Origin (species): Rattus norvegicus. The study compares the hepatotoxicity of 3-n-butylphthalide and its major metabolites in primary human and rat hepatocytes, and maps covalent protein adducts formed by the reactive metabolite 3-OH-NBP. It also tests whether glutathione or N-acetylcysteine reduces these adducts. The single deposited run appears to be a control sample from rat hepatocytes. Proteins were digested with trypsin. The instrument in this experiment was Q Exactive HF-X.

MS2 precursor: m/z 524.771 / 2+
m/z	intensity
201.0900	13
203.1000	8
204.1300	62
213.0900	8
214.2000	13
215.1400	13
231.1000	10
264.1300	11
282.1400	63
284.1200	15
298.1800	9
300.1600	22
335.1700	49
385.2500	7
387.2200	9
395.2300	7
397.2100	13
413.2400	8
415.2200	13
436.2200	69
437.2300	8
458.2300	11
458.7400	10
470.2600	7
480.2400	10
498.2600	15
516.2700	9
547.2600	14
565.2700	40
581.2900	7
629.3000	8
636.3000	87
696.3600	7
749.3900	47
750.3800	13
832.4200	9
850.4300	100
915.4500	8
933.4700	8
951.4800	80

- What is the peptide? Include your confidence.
  1. PTTLAETMGK - firm

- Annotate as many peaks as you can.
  {"850.4300": "y(8)+", "636.3000": "y(6)+", "951.4800": "y(9)+", "436.2200": "y(4)+", "282.1400": "b(3)-H2O+", "335.1700": "y(3)+", "749.3900": "y(7)+", "565.2700": "y(5)+", "300.1600": "b(3)+", "547.2600": "y(5)-H2O+", "215.1400": "internal-TL", "415.2200": "internal-TLAE", "387.2200": "internal-TTLA", "832.4200": "y(8)-H2O+", "933.4700": "y(9)-H2O+", "413.2400": "b(4)+", "395.2300": "b(4)-H2O+", "696.3600": "b(7)-H2O+"}

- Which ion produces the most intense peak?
  The peak at m/z 850.4300 is y(8)+: the last 8 residues (TLAETMGK), charge 1+.

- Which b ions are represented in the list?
  b3 and b4.